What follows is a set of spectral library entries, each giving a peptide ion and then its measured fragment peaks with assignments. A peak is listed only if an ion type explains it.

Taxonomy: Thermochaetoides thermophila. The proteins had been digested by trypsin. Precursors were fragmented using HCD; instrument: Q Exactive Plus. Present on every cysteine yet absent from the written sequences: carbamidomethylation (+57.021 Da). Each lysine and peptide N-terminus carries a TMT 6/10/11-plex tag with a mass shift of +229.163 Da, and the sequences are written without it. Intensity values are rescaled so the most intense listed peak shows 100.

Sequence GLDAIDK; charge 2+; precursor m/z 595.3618
m/z:230.170; relInt:65; annotation:whole tag
m/z:259.196; relInt:3; annotation:a1
m/z:287.191; relInt:15; annotation:b1
m/z:372.280; relInt:11; annotation:a2
m/z:376.275; relInt:91; annotation:y1
m/z:400.275; relInt:15; annotation:b2
m/z:474.273; relInt:2; annotation:y2-NH3
m/z:491.302; relInt:23; annotation:y2
m/z:515.302; relInt:100; annotation:b3
m/z:586.341; relInt:31; annotation:b4
m/z:604.386; relInt:13; annotation:y3
m/z:671.428; relInt:7; annotation:a5
m/z:675.423; relInt:65; annotation:y4
m/z:699.424; relInt:20; annotation:b5
m/z:790.451; relInt:17; annotation:y5
m/z:814.450; relInt:58; annotation:b6
m/z:903.537; relInt:6; annotation:y6
Chance of being right: 99%

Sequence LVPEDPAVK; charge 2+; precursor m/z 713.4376
m/z:230.170; relInt:24; annotation:whole tag
m/z:315.258; relInt:12; annotation:a1
m/z:342.129; relInt:4; annotation:int. PED
m/z:343.253; relInt:48; annotation:b1
m/z:376.274; relInt:21; annotation:y1
m/z:414.327; relInt:12; annotation:a2
m/z:441.196; relInt:1; annotation:int. VPED
m/z:442.321; relInt:66; annotation:b2
m/z:475.343; relInt:8; annotation:y2
m/z:492.780; relInt:3; annotation:y7(2+)
m/z:510.219; relInt:2; annotation:int. PEDPA
m/z:542.315; relInt:2; annotation:y8(2+)
m/z:546.380; relInt:3; annotation:y3
m/z:609.286; relInt:2; annotation:int. PEDPAV
m/z:625.420; relInt:1; annotation:y4-H2O
m/z:643.433; relInt:100; annotation:y4
m/z:668.417; relInt:4; annotation:b4
m/z:704.434; relInt:1; annotation:precursor-H2O(2+)
m/z:758.461; relInt:7; annotation:y5
m/z:783.443; relInt:50; annotation:b5
m/z:887.503; relInt:3; annotation:y6
m/z:951.533; relInt:3; annotation:b7
m/z:966.540; relInt:1; annotation:y7-H2O
m/z:984.554; relInt:57; annotation:y7
m/z:1050.602; relInt:4; annotation:b8
m/z:1083.623; relInt:10; annotation:y8
Chance of being right: 99%

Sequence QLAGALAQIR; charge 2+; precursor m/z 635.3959
m/z:158.092; relInt:17; annotation:y1-NH3
m/z:175.119; relInt:97; annotation:y1
m/z:230.170; relInt:100; annotation:whole tag
m/z:271.176; relInt:14; annotation:y2-NH3
m/z:330.233; relInt:31; annotation:a1
m/z:358.228; relInt:70; annotation:b1
m/z:471.312; relInt:36; annotation:b2
m/z:542.350; relInt:28; annotation:b3
m/z:599.370; relInt:22; annotation:b4
m/z:626.888; relInt:26; annotation:precursor-NH3(2+)
m/z:670.409; relInt:62; annotation:b5
m/z:728.441; relInt:33; annotation:y7
m/z:783.493; relInt:46; annotation:b6
m/z:799.477; relInt:73; annotation:y8
m/z:854.530; relInt:45; annotation:b7
m/z:912.562; relInt:73; annotation:y9
m/z:982.588; relInt:36; annotation:b8
Chance of being right: 99%

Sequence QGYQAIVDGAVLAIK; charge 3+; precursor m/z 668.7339
m/z:157.133; relInt:4; annotation:int. AI-CO
m/z:173.055; relInt:3; annotation:int. DG
m/z:185.128; relInt:3; annotation:int. AI
m/z:185.164; relInt:4; annotation:int. IV-CO
m/z:213.160; relInt:5; annotation:int. IV
m/z:215.102; relInt:3; annotation:int. VD
m/z:228.134; relInt:3; annotation:int. GAV
m/z:230.170; relInt:9; annotation:whole tag
m/z:244.092; relInt:6; annotation:int. DGA
m/z:272.123; relInt:17; annotation:int. VDG
m/z:284.197; relInt:3; annotation:int. AIV
m/z:328.185; relInt:3; annotation:int. IVD
m/z:343.160; relInt:6; annotation:int. VDGA
m/z:358.228; relInt:2; annotation:b1
m/z:376.275; relInt:58; annotation:y1
m/z:385.206; relInt:3; annotation:int. IVDG
m/z:415.249; relInt:3; annotation:b2
m/z:489.359; relInt:73; annotation:y2
m/z:560.396; relInt:95; annotation:y3
m/z:578.312; relInt:10; annotation:b3
m/z:673.480; relInt:71; annotation:y4
m/z:706.371; relInt:26; annotation:b4
m/z:749.411; relInt:4; annotation:a5
m/z:772.548; relInt:20; annotation:y5
m/z:777.408; relInt:100; annotation:b5
m/z:843.588; relInt:3; annotation:y6
m/z:862.496; relInt:4; annotation:a6
m/z:890.492; relInt:72; annotation:b6
m/z:900.607; relInt:8; annotation:y7
m/z:989.560; relInt:12; annotation:b7
m/z:1015.634; relInt:10; annotation:y8
m/z:1104.586; relInt:8; annotation:b8
m/z:1114.697; relInt:4; annotation:y9
m/z:1161.606; relInt:10; annotation:b9
m/z:1204.643; relInt:3; annotation:a10
m/z:1214.635; relInt:3; annotation:b10-H2O
m/z:1232.645; relInt:27; annotation:b10
m/z:1331.710; relInt:6; annotation:b11
Chance of being right: 99%

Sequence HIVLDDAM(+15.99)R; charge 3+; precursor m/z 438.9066
m/z:110.071; relInt:2; annotation:immonium H
m/z:158.092; relInt:2; annotation:y1-NH3
m/z:175.119; relInt:8; annotation:y1
m/z:184.118; relInt:6; annotation:b1(2+)
m/z:185.165; relInt:4; annotation:int. IV-CO
m/z:213.160; relInt:1; annotation:int. IV
m/z:229.119; relInt:1; annotation:int. LD
m/z:230.170; relInt:17; annotation:whole tag
m/z:231.061; relInt:1; annotation:int. DD
m/z:240.660; relInt:5; annotation:b2(2+)
m/z:258.156; relInt:1; annotation:y2-CH4SO
m/z:290.194; relInt:3; annotation:b3(2+)
m/z:302.098; relInt:2; annotation:int. DDA
m/z:322.154; relInt:1; annotation:y2
m/z:329.193; relInt:18; annotation:y3-CH4SO
m/z:339.234; relInt:11; annotation:a1
m/z:344.145; relInt:3; annotation:int. LDD
m/z:367.229; relInt:100; annotation:b1
m/z:393.191; relInt:6; annotation:y3
m/z:444.220; relInt:20; annotation:y4-CH4SO
m/z:452.318; relInt:7; annotation:a2
m/z:480.313; relInt:64; annotation:b2
m/z:508.218; relInt:8; annotation:y4
m/z:551.387; relInt:2; annotation:a3
m/z:559.247; relInt:34; annotation:y5-CH4SO
m/z:579.381; relInt:17; annotation:b3
m/z:623.245; relInt:14; annotation:y5
m/z:672.331; relInt:48; annotation:y6-CH4SO
m/z:736.329; relInt:14; annotation:y6
m/z:771.400; relInt:8; annotation:y7-CH4SO
m/z:835.399; relInt:2; annotation:y7
Chance of being right: 99%

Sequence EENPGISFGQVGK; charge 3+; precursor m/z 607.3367
m/z:120.081; relInt:23; annotation:immonium F
m/z:155.081; relInt:2; annotation:int. PG
m/z:183.113; relInt:4; annotation:int. IS-H2O
m/z:186.087; relInt:7; annotation:int. GQ
m/z:201.123; relInt:1; annotation:int. IS
m/z:205.097; relInt:3; annotation:int. FG
m/z:207.113; relInt:10; annotation:int. SF-CO
m/z:230.170; relInt:8; annotation:whole tag
m/z:235.107; relInt:9; annotation:int. SF
m/z:292.129; relInt:3; annotation:int. SFG
m/z:333.155; relInt:5; annotation:int. FGQ
m/z:355.197; relInt:2; annotation:int. PGIS
m/z:359.212; relInt:3; annotation:b1
m/z:376.275; relInt:11; annotation:y1
m/z:420.187; relInt:3; annotation:int. SFGQ
m/z:433.296; relInt:100; annotation:y2
m/z:488.254; relInt:8; annotation:b2
m/z:532.365; relInt:44; annotation:y3
m/z:574.302; relInt:3; annotation:a3
m/z:602.298; relInt:64; annotation:b3
m/z:643.397; relInt:5; annotation:y4-NH3
m/z:660.424; relInt:10; annotation:y4
m/z:699.351; relInt:3; annotation:b4
m/z:700.418; relInt:7; annotation:y5-NH3
m/z:717.445; relInt:33; annotation:y5
m/z:728.377; relInt:2; annotation:a5
m/z:739.347; relInt:2; annotation:b5-NH3
m/z:756.372; relInt:64; annotation:b5
m/z:841.461; relInt:13; annotation:a6
m/z:847.488; relInt:1; annotation:y6-NH3
m/z:864.514; relInt:8; annotation:y6
m/z:869.456; relInt:29; annotation:b6
m/z:928.493; relInt:2; annotation:a7
m/z:934.521; relInt:2; annotation:y7-NH3
m/z:938.478; relInt:19; annotation:b7-H2O
m/z:951.546; relInt:10; annotation:y7
m/z:956.488; relInt:18; annotation:b7
m/z:1085.548; relInt:2; annotation:b8-H2O
m/z:1103.558; relInt:2; annotation:b8
m/z:1160.579; relInt:5; annotation:b9
m/z:1288.638; relInt:2; annotation:b10
Chance of being right: 99%